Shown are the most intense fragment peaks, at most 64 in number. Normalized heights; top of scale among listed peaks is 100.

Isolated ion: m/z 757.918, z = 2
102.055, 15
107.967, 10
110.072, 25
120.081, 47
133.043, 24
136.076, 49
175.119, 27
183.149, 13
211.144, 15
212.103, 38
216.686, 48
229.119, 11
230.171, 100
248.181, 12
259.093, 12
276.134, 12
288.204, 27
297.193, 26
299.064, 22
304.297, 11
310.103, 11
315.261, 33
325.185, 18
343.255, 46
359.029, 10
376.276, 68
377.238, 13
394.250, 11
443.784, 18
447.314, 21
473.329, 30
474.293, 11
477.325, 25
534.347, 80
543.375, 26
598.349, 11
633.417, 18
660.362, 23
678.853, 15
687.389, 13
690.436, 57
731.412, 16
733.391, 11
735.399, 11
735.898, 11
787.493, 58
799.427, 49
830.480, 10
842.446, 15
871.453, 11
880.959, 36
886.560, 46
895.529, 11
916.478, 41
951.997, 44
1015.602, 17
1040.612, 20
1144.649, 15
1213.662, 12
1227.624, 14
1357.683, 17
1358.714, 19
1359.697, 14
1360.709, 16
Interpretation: [+229.1629]-FLMSYLNEIR
Confidence: probable
Next best: none in contention
PTMs: a TMT 6/10/11-plex tag on the N-terminus; Explained intensity: 19%; Organism: Rattus norvegicus; Precursor neutral mass: 1513.821 Da; Stretches of unproven order: L2-Y5, L6-E8
Fragment ions: 102.055 = imm(E); 120.081 = imm(F); 136.076 = imm(Y); 175.119 = y1; 230.171 = intact tag; 288.204 = y2; 377.238 = b1; 871.453 = b5; 1227.624 = b8

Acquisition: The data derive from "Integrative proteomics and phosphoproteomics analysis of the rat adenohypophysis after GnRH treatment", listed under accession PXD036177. Sample source (organism): Rattus norvegicus. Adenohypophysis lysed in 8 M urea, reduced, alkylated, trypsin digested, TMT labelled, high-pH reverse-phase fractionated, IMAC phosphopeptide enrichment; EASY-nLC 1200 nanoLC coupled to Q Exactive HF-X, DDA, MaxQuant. Experimental condition: material: adenohypophysis; multiplexed conditions: negative control and GnRH (gonadorelin) treated. The proteins had been digested by trypsin. Acquired with HCD fragmentation.